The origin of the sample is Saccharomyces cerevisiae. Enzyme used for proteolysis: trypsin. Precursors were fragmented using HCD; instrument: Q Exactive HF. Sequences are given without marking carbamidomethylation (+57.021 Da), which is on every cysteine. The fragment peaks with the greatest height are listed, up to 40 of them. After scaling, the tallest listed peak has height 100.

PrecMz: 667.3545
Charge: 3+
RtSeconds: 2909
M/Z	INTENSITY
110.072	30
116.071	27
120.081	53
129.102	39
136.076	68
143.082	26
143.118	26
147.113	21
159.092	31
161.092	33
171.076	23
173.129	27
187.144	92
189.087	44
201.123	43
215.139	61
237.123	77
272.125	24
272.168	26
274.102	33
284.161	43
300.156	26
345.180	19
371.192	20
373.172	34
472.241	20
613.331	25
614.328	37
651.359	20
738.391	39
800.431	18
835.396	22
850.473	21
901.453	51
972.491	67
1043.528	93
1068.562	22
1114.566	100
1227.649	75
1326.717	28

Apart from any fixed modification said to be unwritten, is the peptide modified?
No, there is none to report.

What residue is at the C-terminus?
Arginine, R.

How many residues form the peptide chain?
19 residues in total.

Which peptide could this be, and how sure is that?
STITGDVVLAAAYSHELPR
Confidence in the match: secure, 99%

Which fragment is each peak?
110.072 [immonium H] | 136.076 [immonium Y] | 143.082 [internal-AA] | 161.092 [a2] | 171.076 [b2-H2O] | 187.144 [internal-TI-CO] | 189.087 [b2] | 215.139 [internal-TI] | 272.125 [internal-GDV] | 274.102 [internal-TGD] | 284.161 [b3-H2O] | 371.192 [internal-GDVV] | 373.172 [internal-TGDV] | 614.328 [y11 2+] | 651.359 [y5] | 738.391 [y6] | 901.453 [y7] | 972.491 [y8] | 1043.528 [y9] | 1114.566 [y10] | 1227.649 [y11] | 1326.717 [y12]

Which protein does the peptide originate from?
Large ribosomal subunit protein uL18 (RPL5, P26321), residues 67 to 85.

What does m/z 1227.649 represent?
The peak at m/z 1227.649 is assigned to y11, which represents the last 11 residues (LAAAYSHELPR), charge 1+.